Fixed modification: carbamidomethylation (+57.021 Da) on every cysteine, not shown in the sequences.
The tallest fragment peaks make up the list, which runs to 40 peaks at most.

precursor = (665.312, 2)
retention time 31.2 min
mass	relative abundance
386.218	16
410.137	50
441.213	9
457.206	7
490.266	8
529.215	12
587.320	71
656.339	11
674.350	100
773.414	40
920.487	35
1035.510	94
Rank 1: YMDFVSPGSQAK (very high, 99%)
Modifications: none
Molecular formula: C59H88N14O19S
Explained intensity: 92%
Neutral mass: 1328.609 Da
Labelled peaks:
m/z 410.137: b3
m/z 441.213: int. PGSQA
m/z 490.266: y5
m/z 587.320: y6
m/z 656.339: y7-H2O
m/z 674.350: y7
m/z 773.414: y8
m/z 920.487: y9
m/z 1035.510: y10

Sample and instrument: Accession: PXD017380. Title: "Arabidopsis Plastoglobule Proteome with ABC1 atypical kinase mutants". In terms of species, the sample is from Arabidopsis thaliana. Recorded for this sample: strain: Col-0; time: 2.5 weeks growth; medium: soil, 16 hour photoperiod. Proteins were digested with trypsin. These spectra were measured on Q Exactive.